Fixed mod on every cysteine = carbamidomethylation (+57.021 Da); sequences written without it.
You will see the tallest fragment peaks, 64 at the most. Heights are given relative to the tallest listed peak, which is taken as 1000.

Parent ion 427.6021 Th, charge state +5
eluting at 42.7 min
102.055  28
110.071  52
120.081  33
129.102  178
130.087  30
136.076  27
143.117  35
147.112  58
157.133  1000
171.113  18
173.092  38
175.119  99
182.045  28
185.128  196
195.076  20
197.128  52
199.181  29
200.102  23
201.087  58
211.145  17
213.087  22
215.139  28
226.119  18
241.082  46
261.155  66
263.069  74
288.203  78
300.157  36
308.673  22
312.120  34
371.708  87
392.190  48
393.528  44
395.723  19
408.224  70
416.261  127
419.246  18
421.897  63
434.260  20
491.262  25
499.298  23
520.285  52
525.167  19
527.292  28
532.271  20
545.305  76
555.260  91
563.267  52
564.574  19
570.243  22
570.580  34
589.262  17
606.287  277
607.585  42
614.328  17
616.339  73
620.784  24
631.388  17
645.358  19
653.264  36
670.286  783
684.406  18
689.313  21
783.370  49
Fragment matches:
y1 +R: 175.119
y8++: 563.267
y9++ +D: 620.784
y10++ +H: 689.313
y13+++ +DSE: 570.243
a2: 199.181
immonium E: 102.055
immonium H: 110.071
y13+++ 13C: 570.580
Rank 1: LLAQDSEHDHNDRNWQR (fairly confident)
Molecular formula: C88H132N32O31 | Monoisotopic mass: 2132.9736 Da | Precursor error: +0.2 ppm | Share of listed intensity explained: 8% | Cleavages seen: 5 of 16 | Protein match: Voltage-dependent L-type calcium channel subunit beta-3 (Cacnb3, P54285) | Residues: 459-475 | Precursor neutral mass: 2132.974 Da | Order not shown by the fragments: L1-Q4, D5-E7, H10-Q16
Probable second peptide in the scan: AIDM(+15.99)FNK (2+, m/z 427.71): y1 147.112, b2 185.128, y2 261.155, b3 300.157, y3 408.224, y4 555.260, y5 670.286, y6 783.370

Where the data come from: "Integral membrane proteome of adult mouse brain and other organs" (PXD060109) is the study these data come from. The biological source of the sample is Mus musculus. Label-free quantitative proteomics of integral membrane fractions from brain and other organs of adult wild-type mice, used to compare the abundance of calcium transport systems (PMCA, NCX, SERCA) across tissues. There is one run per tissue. The sample: genotype: wild type; material: forebrain; extract: integral membrane fraction (carbonate-extracted); time: adult. Protease used: trypsin.